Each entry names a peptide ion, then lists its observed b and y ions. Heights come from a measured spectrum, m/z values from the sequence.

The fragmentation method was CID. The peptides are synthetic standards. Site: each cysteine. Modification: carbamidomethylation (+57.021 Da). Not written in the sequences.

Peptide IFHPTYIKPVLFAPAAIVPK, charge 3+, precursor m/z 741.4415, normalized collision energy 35
  244.166 <50> (y2)
  343.234 <10> (y3)
  348.226 <20> (y7 2+)
  380.195 <60> (b6 2+)
  398.219 <230> (b3)
  457.279 <20> (y9 2+)
  596.319 <10> (b5)
  598.392 <50> (y6)
  611.882 <70> (y12 2+)
  655.387 <410> (b11 2+)
  675.929 <40> (y13 2+)
  695.445 <270> (y7)
  728.921 <70> (b12 2+)
  732.471 <70> (y14 2+)
  759.382 <30> (b6)
  764.440 <160> (b13 2+)
  766.482 <110> (y8)
  814.003 <20> (y15 2+)
  848.485 <10> (b15 2+)
  864.527 <40> (y16 2+)
  872.466 <120> (b7)
  884.003 <40> (b16 2+)
  913.551 <999> (y9)
  940.545 <110> (b17 2+)
  981.582 <70> (y18 2+)
  990.079 <150> (b18 2+)
  1000.561 <100> (b8)
  1026.635 <90> (y10)
  1125.703 <10> (y11)
  1196.683 <10> (b10)
  1222.756 <70> (y12)
  1527.872 <10> (b13)

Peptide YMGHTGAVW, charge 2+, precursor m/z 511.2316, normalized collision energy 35
  205.097 <400> (y1)
  295.111 <50> (b2)
  304.166 <90> (y2)
  409.187 <40> (b8 2+)
  432.224 <10> (y4)
  489.191 <60> (b4)
  533.272 <20> (y5)
  590.239 <20> (b5)
  718.298 <110> (b7)
  727.352 <200> (y7)
  817.366 <999> (b8)
  858.393 <20> (y8)

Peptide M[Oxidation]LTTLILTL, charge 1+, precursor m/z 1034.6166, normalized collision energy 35
  362.174 <24> (b3)
  459.318 <12> (y4)
  463.222 <24> (b4)
  572.402 <24> (y5)
  576.306 <231> (b5)
  673.449 <49> (y6)
  689.390 <743> (b6)
  774.497 <134> (y7)
  802.474 <792> (b7)
  903.522 <999> (b8)

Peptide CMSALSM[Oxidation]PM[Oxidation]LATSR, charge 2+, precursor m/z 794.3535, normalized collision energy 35
  262.151 <57> (y2)
  292.078 <34> (b2)
  363.199 <138> (y3)
  379.110 <69> (b3)
  434.236 <172> (y4)
  450.148 <80> (b4)
  469.725 <46> (y8 2+)
  513.241 <23> (y9 2+)
  547.320 <80> (y5)
  563.232 <172> (b5)
  569.783 <34> (y10 2+)
  605.302 <23> (y11 2+)
  648.818 <115> (y12 2+)
  650.264 <69> (b6)
  694.355 <34> (y6)
  714.338 <34> (y13 2+)
  894.352 <11> (b8)
  938.443 <310> (y8)
  1025.475 <999> (y9)
  1041.387 <34> (b9)
  1138.559 <276> (y10)
  1154.471 <103> (b10)
  1209.597 <92> (y11)
  1225.508 <149> (b11)
  1296.629 <172> (y12)
  1326.556 <57> (b12)
  1413.588 <23> (b13)

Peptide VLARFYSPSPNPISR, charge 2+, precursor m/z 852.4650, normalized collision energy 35
  262.151 <10> (y2)
  284.197 <40> (b3)
  375.235 <10> (y3)
  385.711 <20> (y7 2+)
  434.238 <20> (y8 2+)
  440.298 <200> (b4)
  472.288 <200> (y4)
  511.277 <20> (b9 2+)
  559.285 <90> (y10 2+)
  586.331 <90> (y5)
  587.366 <70> (b5)
  616.825 <40> (b11 2+)
  632.820 <20> (y11 2+)
  665.351 <90> (b12 2+)
  683.383 <260> (y6)
  710.870 <140> (y12 2+)
  721.893 <90> (b13 2+)
  746.389 <120> (y13 2+)
  750.430 <360> (b6)
  765.409 <40> (b14 2+)
  770.416 <110> (y7)
  802.931 <130> (y14 2+)
  837.462 <999> (b7)
  867.468 <789> (y8)
  934.515 <40> (b8)
  954.500 <609> (y9)
  1021.547 <330> (b9)
  1117.564 <529> (y10)
  1118.599 <160> (b10)
  1232.642 <659> (b11)
  1264.632 <649> (y11)
  1329.695 <20> (b12)
  1442.779 <90> (b13)
  1529.811 <220> (b14)

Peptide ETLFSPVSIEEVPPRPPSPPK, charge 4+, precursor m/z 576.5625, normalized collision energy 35
  260.157 <10> (y7 3+)
  311.682 <10> (y6 2+)
  324.859 <50> (y9 3+)
  357.882 <20> (y10 3+)
  438.259 <50> (y8 2+)
  481.605 <150> (y13 3+)
  486.785 <999> (y9 2+)
  491.250 <30> (b4)
  510.616 <170> (y14 3+)
  525.303 <20> (y5)
  536.319 <250> (y10 2+)
  543.638 <90> (y15 3+)
  600.840 <360> (y11 2+)
  605.000 <180> (y17 3+)
  654.023 <150> (y18 3+)
  665.362 <480> (y12 2+)
  675.335 <40> (b6)
  691.717 <50> (y19 3+)
  721.904 <50> (y13 2+)
  765.420 <240> (y14 2+)
  774.403 <70> (b7)
  778.457 <10> (y7)
  814.954 <10> (y15 2+)
  841.443 <40> (b15 2+)
  861.435 <40> (b8)
  938.496 <40> (b17 2+)
  974.519 <30> (b9)
  1232.604 <40> (b11)

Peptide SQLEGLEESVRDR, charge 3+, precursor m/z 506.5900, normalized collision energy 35
  175.119 <10> (y1)
  216.098 <230> (b2)
  316.677 <10> (y5 2+)
  329.182 <60> (b3)
  381.199 <20> (y6 2+)
  446.247 <30> (y3)
  458.225 <40> (b4)
  530.773 <260> (y9 2+)
  595.294 <470> (y10 2+)
  651.836 <999> (y11 2+)
  672.326 <20> (b12 2+)
  715.865 <10> (y12 2+)

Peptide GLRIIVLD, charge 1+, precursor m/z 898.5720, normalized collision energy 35
  327.214 <50> (b3)
  440.298 <30> (b4)
  553.382 <60> (b5)
  652.450 <210> (b6)
  728.466 <30> (y6)
  765.535 <999> (b7)
  841.551 <20> (y7)

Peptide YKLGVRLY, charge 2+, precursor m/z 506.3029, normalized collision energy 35
  182.081 <130> (y1)
  292.166 <310> (b2)
  295.165 <40> (y2)
  359.224 <20> (b6 2+)
  405.250 <170> (b3)
  415.766 <150> (b7 2+)
  424.771 <200> (y7 2+)
  451.266 <60> (y3)
  462.271 <30> (b4)
  550.335 <40> (y4)
  561.340 <30> (b5)
  607.356 <410> (y5)
  717.441 <40> (b6)
  720.440 <999> (y6)
  830.525 <150> (b7)

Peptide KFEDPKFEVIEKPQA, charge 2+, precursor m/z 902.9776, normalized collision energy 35
  315.166 <210> (y3)
  405.213 <30> (b3)
  443.261 <100> (y4)
  520.240 <639> (b4)
  572.304 <70> (y5)
  643.361 <60> (y11 2+)
  681.851 <30> (b11 2+)
  685.388 <80> (y6)
  745.388 <110> (b6)
  745.898 <40> (b12 2+)
  765.396 <20> (y13 2+)
  784.456 <70> (y7)
  794.424 <80> (b13 2+)
  838.930 <240> (y14 2+)
  858.454 <160> (b14 2+)
  892.456 <30> (b7)
  913.499 <30> (y8)
  1021.499 <80> (b8)
  1060.567 <40> (y9)
  1120.567 <110> (b9)
  1233.651 <200> (b10)
  1285.715 <999> (y11)
  1362.694 <210> (b11)
  1400.742 <40> (y12)
  1490.789 <539> (b12)
  1529.785 <10> (y13)

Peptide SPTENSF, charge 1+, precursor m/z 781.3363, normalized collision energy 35
  253.118 <20> (y2)
  286.140 <70> (b3)
  367.161 <70> (y3)
  415.182 <529> (b4)
  496.204 <60> (y4)
  529.225 <739> (b5)
  597.251 <130> (y5)
  616.257 <999> (b6)
  694.304 <90> (y6)

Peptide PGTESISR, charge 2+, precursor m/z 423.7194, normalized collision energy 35
  155.081 <301> (b2)
  175.119 <118> (y1)
  256.129 <258> (b3)
  262.151 <204> (y2)
  296.158 <32> (y5 2+)
  346.682 <64> (y6 2+)
  375.235 <376> (y3)
  385.172 <387> (b4)
  462.267 <999> (y4)
  472.204 <54> (b5)
  585.288 <140> (b6)
  591.310 <526> (y5)
  672.320 <32> (b7)
  692.357 <795> (y6)
  749.379 <924> (y7)

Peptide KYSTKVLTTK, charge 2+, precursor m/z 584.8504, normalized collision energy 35
  248.160 <29> (y2)
  292.166 <86> (b2)
  349.208 <86> (y3)
  354.208 <86> (b6 2+)
  410.750 <57> (b7 2+)
  439.271 <143> (y8 2+)
  462.292 <114> (y4)
  511.798 <200> (b9 2+)
  520.803 <999> (y9 2+)
  561.361 <171> (y5)
  608.340 <57> (b5)
  689.456 <86> (y6)
  707.409 <57> (b6)
  790.503 <86> (y7)
  820.493 <86> (b7)
  877.535 <542> (y8)
  921.540 <114> (b8)
  1022.588 <171> (b9)
  1040.599 <428> (y9)